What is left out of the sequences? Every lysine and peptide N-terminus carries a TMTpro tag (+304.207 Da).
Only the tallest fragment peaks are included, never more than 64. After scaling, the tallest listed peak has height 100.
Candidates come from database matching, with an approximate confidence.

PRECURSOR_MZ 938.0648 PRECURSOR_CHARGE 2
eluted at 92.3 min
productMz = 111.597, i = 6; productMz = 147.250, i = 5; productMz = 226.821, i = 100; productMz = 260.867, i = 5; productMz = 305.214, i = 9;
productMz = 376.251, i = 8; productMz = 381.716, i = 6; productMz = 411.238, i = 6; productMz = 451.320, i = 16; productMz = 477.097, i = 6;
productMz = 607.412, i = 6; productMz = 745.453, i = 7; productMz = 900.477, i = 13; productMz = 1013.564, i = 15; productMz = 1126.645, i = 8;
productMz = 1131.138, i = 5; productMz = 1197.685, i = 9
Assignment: AFFTELLAAGVK (high)
Modified residues: only the fixed ones
Chemical formula: C77[13C]14H145N15[15N]4O22
Precursor error: -0.6 ppm
Cleavages seen: 7 of 11
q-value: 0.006
Residues the ladder does not order: F2-E5, G10-V11
Identified fragments: y1 at 451.320; b6 at 1013.564; b5 at 900.477; b8 at 1197.685; intact tag at 305.214; b7 at 1126.645; b1 at 376.251; y3 at 607.412

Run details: Protein digestion was performed with trypsin. The spectra were recorded on Orbitrap Fusion Lumos.